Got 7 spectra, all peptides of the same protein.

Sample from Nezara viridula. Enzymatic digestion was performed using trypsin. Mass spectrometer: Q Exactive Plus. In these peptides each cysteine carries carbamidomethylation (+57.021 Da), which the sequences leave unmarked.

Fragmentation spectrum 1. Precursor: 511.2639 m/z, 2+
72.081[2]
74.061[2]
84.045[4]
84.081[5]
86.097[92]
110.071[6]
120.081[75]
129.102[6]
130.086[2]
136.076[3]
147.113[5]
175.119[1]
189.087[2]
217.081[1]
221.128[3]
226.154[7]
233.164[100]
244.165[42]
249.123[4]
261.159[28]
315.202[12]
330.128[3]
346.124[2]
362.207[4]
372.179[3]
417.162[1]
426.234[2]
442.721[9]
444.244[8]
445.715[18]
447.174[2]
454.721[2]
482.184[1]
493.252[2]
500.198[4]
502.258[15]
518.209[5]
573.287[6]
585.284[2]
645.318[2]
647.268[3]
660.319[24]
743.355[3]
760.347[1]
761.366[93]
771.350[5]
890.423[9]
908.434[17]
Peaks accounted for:
| m/z | ion |
|---|---|
| 147.113 | y1 |
| 244.165 | y2 |
| 315.202 | y3 |
| 444.244 | y4 |
| 573.287 | y5 |
| 660.319 | y6 |
| 761.366 | y7 |
| 908.434 | y8 |
| 454.721 | y8++ |
| 261.159 | b2 |
| 362.207 | b3 |
| 129.102 | y1-H2O |
| 130.086 | y1-NH3 |
| 226.154 | y2-H2O |
| 426.234 | y4-H2O |
| 743.355 | y7-H2O |
| 372.179 | y7-H2O++ |
| 890.423 | y8-H2O |
| 445.715 | y8-H2O++ |
| 760.347 | b7-H2O |
| 233.164 | a2 |
| 502.258 | p-H2O++ |
| 189.087 | internal-TS |
| 217.081 | internal-SE |
| 221.128 | internal-FT-CO |
| 249.123 | internal-FT |
| 330.128 | internal-EEA |
| 346.124 | internal-SEE |
| 417.162 | internal-SEEA |
| 447.174 | internal-TSEE |
| 74.061 | imm. T |
| 84.045 | imm. E-H2O |
| 84.081 | imm. K-NH3 |
| 86.097 | imm. L/I |
| 120.081 | imm. F |
Candidates: {"LFTSEEAPK": "99%"}

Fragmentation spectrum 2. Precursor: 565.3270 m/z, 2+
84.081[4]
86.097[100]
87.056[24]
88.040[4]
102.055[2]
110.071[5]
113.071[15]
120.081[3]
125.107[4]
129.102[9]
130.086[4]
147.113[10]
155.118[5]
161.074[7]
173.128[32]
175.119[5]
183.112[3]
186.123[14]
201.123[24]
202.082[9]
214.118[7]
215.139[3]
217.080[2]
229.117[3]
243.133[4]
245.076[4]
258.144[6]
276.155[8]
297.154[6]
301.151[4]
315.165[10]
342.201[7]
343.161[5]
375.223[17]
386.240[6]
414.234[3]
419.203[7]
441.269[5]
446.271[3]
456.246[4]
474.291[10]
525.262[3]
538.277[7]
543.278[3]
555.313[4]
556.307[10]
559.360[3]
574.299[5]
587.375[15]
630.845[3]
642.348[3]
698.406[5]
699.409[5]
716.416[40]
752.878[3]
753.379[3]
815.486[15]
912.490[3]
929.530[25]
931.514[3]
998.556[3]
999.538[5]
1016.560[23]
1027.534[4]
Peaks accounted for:
| m/z | ion |
|---|---|
| 147.113 | y1 |
| 276.155 | y2 |
| 375.223 | y3 |
| 474.291 | y4 |
| 587.375 | y5 |
| 716.416 | y6 |
| 815.486 | y7 |
| 929.530 | y8 |
| 1016.560 | y9 |
| 201.123 | b2 |
| 315.165 | b3 |
| 414.234 | b4 |
| 543.278 | b5 |
| 129.102 | y1-H2O |
| 130.086 | y1-NH3 |
| 258.144 | y2-H2O |
| 698.406 | y6-H2O |
| 998.556 | y9-H2O |
| 999.538 | y9-NH3 |
| 183.112 | b2-H2O |
| 297.154 | b3-H2O |
| 525.262 | b5-H2O |
| 173.128 | a2 |
| 386.240 | a4 |
| 186.123 | internal-NV-CO |
| 202.082 | internal-SN |
| 214.118 | internal-NV |
| 215.139 | internal-EL-CO |
| 229.117 | internal-VE |
| 243.133 | internal-EL |
| 301.151 | internal-SNV |
| 342.201 | internal-VEL |
| 343.161 | internal-NVE |
| 441.269 | internal-VELV |
| 456.246 | internal-NVEL |
| 84.081 | imm. K-NH3 |
| 86.097 | imm. L/I |
| 87.056 | imm. N |
| 102.055 | imm. E |
Candidates: {"LSNVELVVEK": "99%"}

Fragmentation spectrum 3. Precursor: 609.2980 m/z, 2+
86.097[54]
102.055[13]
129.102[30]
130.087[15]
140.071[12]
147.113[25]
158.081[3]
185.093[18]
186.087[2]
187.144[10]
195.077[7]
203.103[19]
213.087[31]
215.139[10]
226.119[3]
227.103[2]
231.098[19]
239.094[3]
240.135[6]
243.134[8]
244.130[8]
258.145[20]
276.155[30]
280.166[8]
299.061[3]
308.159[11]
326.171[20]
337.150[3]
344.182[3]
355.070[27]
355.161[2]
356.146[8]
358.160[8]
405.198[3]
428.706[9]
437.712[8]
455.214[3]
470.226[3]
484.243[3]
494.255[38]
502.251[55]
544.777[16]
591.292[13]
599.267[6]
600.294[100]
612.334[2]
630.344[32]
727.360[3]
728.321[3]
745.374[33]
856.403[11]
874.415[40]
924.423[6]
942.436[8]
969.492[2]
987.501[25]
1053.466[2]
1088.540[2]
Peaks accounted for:
| m/z | ion |
|---|---|
| 147.113 | y1 |
| 276.155 | y2 |
| 405.198 | y3 |
| 502.251 | y4 |
| 630.344 | y5 |
| 745.374 | y6 |
| 874.415 | y7 |
| 437.712 | y7++ |
| 987.501 | y8 |
| 494.255 | y8++ |
| 1088.540 | y9 |
| 544.777 | y9++ |
| 231.098 | b2 |
| 344.182 | b3 |
| 942.436 | b8 |
| 129.102 | y1-H2O |
| 130.087 | y1-NH3 |
| 258.145 | y2-H2O |
| 484.243 | y4-H2O |
| 612.334 | y5-H2O |
| 727.360 | y6-H2O |
| 856.403 | y7-H2O |
| 428.706 | y7-H2O++ |
| 969.492 | y8-H2O |
| 213.087 | b2-H2O |
| 326.171 | b3-H2O |
| 455.214 | b4-H2O |
| 924.423 | b8-H2O |
| 1053.466 | b9-H2O |
| 102.055 | a1 |
| 203.103 | a2 |
| 600.294 | p-H2O++ |
| 187.144 | internal-TL-CO |
| 215.139 | internal-TL |
| 227.103 | internal-PE |
| 243.134 | internal-LE |
| 244.130 | internal-DK |
| 356.146 | internal-PEE |
| 358.160 | internal-LED |
| 470.226 | internal-EDKP |
| 86.097 | imm. L/I |
Candidates: {"ETLEDKPEEK": "99%"}

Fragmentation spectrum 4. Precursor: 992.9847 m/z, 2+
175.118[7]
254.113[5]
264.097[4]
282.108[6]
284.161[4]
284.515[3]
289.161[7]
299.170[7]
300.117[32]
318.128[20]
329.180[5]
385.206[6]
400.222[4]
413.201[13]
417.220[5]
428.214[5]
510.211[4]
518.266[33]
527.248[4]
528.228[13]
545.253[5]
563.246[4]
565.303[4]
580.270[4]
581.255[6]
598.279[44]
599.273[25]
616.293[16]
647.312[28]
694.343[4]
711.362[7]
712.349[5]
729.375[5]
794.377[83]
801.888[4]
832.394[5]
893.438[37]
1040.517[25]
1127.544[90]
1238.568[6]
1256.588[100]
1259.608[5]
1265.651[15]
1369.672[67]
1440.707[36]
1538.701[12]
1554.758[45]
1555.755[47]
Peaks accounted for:
| m/z | ion |
|---|---|
| 175.118 | y1 |
| 289.161 | y2 |
| 417.220 | y3 |
| 518.266 | y4 |
| 647.312 | y5 |
| 794.377 | y6 |
| 893.438 | y7 |
| 1040.517 | y8 |
| 1127.544 | y9 |
| 1256.588 | y10 |
| 1369.672 | y11 |
| 1440.707 | y12 |
| 1554.758 | y13 |
| 318.128 | b3 |
| 545.253 | b5 |
| 616.293 | b6 |
| 729.375 | b7 |
| 1238.568 | y10-H2O |
| 300.117 | b3-H2O |
| 413.201 | b4-H2O |
| 527.248 | b5-H2O |
| 528.228 | b5-NH3 |
| 598.279 | b6-H2O |
| 711.362 | b7-H2O |
| 712.349 | b7-NH3 |
| 299.170 | internal-LNA |
| 329.180 | internal-TLN |
| 428.214 | internal-NALE |
| 1555.755 | y13 M+1 |
Candidates: {"ESTLNALESFVFETQNR": "99%"}

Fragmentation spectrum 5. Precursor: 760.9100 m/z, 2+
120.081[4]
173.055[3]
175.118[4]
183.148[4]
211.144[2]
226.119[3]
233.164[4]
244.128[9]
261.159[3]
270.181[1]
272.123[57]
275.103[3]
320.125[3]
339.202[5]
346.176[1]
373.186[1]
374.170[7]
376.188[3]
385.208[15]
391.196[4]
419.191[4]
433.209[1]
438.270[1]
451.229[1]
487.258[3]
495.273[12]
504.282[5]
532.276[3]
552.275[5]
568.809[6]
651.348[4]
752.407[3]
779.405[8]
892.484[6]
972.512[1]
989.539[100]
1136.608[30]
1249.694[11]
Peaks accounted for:
| m/z | ion |
|---|---|
| 175.118 | y1 |
| 451.229 | y3 |
| 552.275 | y4 |
| 651.348 | y5 |
| 779.405 | y6 |
| 892.484 | y7 |
| 989.539 | y8 |
| 495.273 | y8++ |
| 1136.608 | y9 |
| 568.809 | y9++ |
| 1249.694 | y10 |
| 173.055 | b2 |
| 272.123 | b3 |
| 385.208 | b4 |
| 532.276 | b5 |
| 972.512 | y8-NH3 |
| 244.128 | a3 |
| 504.282 | a5 |
| 183.148 | internal-PI-CO |
| 211.144 | internal-PI |
| 233.164 | internal-LF-CO |
| 261.159 | internal-LF |
| 270.181 | internal-GVL |
| 339.202 | internal-PIQ |
| 438.270 | internal-PIQV |
| 120.081 | imm. F |
Candidates: {"DGVLFPIQVTFER": "99%"}

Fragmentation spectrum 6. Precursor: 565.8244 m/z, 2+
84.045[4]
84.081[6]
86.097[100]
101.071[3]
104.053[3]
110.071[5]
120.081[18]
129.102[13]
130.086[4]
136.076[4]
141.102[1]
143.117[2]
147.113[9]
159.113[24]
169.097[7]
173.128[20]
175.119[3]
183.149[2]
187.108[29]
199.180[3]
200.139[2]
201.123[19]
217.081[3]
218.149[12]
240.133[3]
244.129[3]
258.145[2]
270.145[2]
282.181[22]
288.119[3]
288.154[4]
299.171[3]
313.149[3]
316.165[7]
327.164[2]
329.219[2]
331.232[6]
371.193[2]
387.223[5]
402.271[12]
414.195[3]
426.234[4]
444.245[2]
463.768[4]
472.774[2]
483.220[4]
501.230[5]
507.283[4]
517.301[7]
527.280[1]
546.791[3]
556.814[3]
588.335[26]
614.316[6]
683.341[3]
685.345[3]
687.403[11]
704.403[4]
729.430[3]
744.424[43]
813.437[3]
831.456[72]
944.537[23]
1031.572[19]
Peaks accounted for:
| m/z | ion |
|---|---|
| 147.113 | y1 |
| 218.149 | y2 |
| 331.232 | y3 |
| 402.271 | y4 |
| 517.301 | y5 |
| 588.335 | y6 |
| 687.403 | y7 |
| 744.424 | y8 |
| 831.456 | y9 |
| 944.537 | y10 |
| 472.774 | y10++ |
| 1031.572 | y11 |
| 187.108 | b2 |
| 387.223 | b4 |
| 444.245 | b5 |
| 129.102 | y1-H2O |
| 130.086 | y1-NH3 |
| 200.139 | y2-H2O |
| 201.123 | y2-NH3 |
| 463.768 | y10-H2O++ |
| 507.283 | y11-H2O++ |
| 169.097 | b2-H2O |
| 282.181 | b3-H2O |
| 426.234 | b5-H2O |
| 159.113 | a2 |
| 556.814 | p-H2O++ |
| 240.133 | internal-LSG-H2O |
| 244.129 | internal-SGV |
| 258.145 | internal-LSG |
| 270.145 | internal-SLS-H2O |
| 288.154 | internal-SLS |
| 371.193 | internal-ADAI |
| 84.081 | imm. K-NH3 |
| 86.097 | imm. L/I |
Candidates: {"VSLSGVADAIAK": "99%"}

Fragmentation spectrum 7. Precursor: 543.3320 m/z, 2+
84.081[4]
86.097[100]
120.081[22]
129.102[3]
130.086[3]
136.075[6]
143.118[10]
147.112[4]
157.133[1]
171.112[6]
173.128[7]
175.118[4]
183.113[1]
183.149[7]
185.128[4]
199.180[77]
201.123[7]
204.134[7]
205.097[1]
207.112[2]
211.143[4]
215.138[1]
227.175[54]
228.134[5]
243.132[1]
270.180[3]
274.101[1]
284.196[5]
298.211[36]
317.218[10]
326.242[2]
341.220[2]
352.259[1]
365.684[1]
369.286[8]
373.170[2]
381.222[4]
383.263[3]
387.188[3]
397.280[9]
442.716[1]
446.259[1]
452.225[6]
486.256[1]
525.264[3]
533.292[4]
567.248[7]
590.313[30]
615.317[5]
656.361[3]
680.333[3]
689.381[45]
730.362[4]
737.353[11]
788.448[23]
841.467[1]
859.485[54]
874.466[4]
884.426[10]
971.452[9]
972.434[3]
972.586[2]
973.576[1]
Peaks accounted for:
| m/z | ion |
|---|---|
| 147.112 | y1 |
| 204.134 | y2 |
| 317.218 | y3 |
| 446.259 | y4 |
| 533.292 | y5 |
| 590.313 | y6 |
| 689.381 | y7 |
| 788.448 | y8 |
| 859.485 | y9 |
| 227.175 | b2 |
| 298.211 | b3 |
| 397.280 | b4 |
| 129.102 | y1-H2O |
| 130.086 | y1-NH3 |
| 199.180 | a2 |
| 369.286 | a4 |
| 143.118 | internal-AV-CO |
| 157.133 | internal-LA-CO |
| 171.112 | internal-AV |
| 185.128 | internal-LA |
| 215.138 | internal-EL-CO |
| 243.132 | internal-EL |
| 270.180 | internal-AVV |
| 274.101 | internal-GSE |
| 284.196 | internal-LAV |
| 373.170 | internal-VGSE |
| 383.263 | internal-LAVV |
| 387.188 | internal-GSEL |
| 84.081 | imm. K-NH3 |
| 86.097 | imm. L/I |
Candidates: {"LLAVVGSELGK": "99%"}
Further peaks fit a co-eluting peptide: ISFGIDYNR/2 at m/z 542.78, with y1 175.118, b2 201.123, y3 452.225, y4 567.248, y5 680.333, y6 737.353, y7 884.426, y8 971.452

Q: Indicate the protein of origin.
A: Hypoxia up-regulated protein 1 (NEZAVI_LOCUS3009, A0A9P0H3Q8).

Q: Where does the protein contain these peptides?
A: LLAVVGSELGK (387-397), DGVLFPIQVTFER (429-441), VSLSGVADAIAK (504-515), LSNVELVVEK (540-549), LFTSEEAPK (573-581), ETLEDKPEEK (591-600), ESTLNALESFVFETQNR (690-706).

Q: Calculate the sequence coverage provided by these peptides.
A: 82 of the 959 residues, or 9%.